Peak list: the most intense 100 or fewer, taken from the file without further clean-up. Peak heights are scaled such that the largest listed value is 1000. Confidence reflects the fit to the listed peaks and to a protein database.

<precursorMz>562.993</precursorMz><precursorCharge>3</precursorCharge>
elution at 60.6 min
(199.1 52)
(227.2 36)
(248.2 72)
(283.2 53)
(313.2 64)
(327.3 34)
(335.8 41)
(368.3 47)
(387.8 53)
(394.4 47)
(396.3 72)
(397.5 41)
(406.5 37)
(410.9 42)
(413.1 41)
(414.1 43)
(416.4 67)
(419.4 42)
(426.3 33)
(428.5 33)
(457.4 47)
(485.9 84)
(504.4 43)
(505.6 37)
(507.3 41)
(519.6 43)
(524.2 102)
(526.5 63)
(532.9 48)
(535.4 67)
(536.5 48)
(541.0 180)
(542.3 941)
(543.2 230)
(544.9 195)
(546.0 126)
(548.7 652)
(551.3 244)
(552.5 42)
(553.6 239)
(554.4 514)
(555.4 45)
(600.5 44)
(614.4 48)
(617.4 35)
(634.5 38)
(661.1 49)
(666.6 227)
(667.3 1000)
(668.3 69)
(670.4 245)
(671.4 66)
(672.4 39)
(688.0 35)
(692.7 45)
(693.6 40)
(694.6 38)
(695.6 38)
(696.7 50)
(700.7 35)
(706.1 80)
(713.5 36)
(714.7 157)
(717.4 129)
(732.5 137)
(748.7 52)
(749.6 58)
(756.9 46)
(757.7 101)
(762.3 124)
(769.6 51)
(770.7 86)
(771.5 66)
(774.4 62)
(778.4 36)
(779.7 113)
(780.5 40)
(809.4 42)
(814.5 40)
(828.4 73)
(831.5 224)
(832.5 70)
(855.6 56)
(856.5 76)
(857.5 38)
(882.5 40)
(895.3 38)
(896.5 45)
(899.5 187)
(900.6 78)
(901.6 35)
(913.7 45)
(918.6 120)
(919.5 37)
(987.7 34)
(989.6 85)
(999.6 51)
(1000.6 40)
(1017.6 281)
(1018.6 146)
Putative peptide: (+43.01)-LRIQYGGSVKPANIK
Chance of being right: 85%
Also possible: none found
Modified residues: carbamylation on the N-terminus
Chemical formula: C75H127N23O21
Monoisotopic mass: 1685.9577 Da
Explained intensity: 37%
Backbone bonds with an ion: 10 of 14
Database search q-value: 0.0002
Protein match: Triosephosphate isomerase (tpiA, P27876)
Protein's organism: Bacillus subtilis
Residues whose order the peaks leave open: L1-R2, P11-N13, I14-K15
Peak annotations: 542.3 y(5) | 670.4 y(6) | 769.6 y(7) | 856.5 y(8) | 913.7 y(9) | 457.4 y(9)^2 | 485.9 y(10)^2 | 313.2 b(2) | 426.3 b(3) | 554.4 b(4) | 717.4 b(5) | 774.4 b(6) | 831.5 b(7) | 918.6 b(8) | 1017.6 b(9) | 714.7 b(13)^2 | 524.2 y(5)-H2O | 543.2 y(5)+i | 555.4 b(4)+i | 671.4 y(6)+i | 832.5 b(7)+i | 857.5 y(8)+i | 919.5 b(8)+i | 1018.6 b(9)+i

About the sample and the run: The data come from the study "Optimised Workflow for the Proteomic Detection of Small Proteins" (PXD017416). The sample was sourced from Bacillus subtilis subsp. subtilis str. 168. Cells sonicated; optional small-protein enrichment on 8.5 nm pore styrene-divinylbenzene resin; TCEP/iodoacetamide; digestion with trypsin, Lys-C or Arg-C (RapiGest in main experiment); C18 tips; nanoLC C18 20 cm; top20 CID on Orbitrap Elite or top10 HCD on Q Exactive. Sample details: strain: 168 trp+; material: cells; extract: Lys-C digest; method: LTQ Orbitrap Elite, CID. The proteins underwent trypsin digestion. For these spectra the fragmentation method was CID. Fragments were measured at unit resolution, so match them within 0.5 m/z.